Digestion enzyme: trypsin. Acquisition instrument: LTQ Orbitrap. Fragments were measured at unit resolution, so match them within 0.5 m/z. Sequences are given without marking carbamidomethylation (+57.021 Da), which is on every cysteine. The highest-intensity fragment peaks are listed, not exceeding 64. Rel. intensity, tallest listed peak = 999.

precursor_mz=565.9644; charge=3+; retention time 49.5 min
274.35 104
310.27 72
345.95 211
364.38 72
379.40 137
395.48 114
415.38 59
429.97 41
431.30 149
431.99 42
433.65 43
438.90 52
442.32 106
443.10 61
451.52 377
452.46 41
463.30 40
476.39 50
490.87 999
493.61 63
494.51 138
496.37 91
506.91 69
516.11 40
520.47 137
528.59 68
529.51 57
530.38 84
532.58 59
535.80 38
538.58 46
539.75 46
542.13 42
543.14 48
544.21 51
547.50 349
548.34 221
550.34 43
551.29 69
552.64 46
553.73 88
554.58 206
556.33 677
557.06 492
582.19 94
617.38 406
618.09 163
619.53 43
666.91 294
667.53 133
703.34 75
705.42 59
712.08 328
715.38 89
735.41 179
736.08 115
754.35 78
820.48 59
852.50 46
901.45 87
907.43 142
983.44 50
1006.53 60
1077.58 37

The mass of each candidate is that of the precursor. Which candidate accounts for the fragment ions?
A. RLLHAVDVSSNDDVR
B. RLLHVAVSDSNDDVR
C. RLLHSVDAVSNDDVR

B
Tally of matched b and y ions: 11 for A, 16 for B and 7 for C.

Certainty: secure, 99%
Annotated peaks:
* 274.35 = y2
* 345.95 = b6(2+)
* 395.48 = b7(2+)
* 496.37 = b9(2+)
* 520.47 = b4
* 530.38 = y10-H2O(2+)
* 619.53 = b5
* 705.42 = y6
* 712.08 = b13(2+)
* 820.48 = y7
* 907.43 = y8
* 1006.53 = y9
* 1077.58 = y10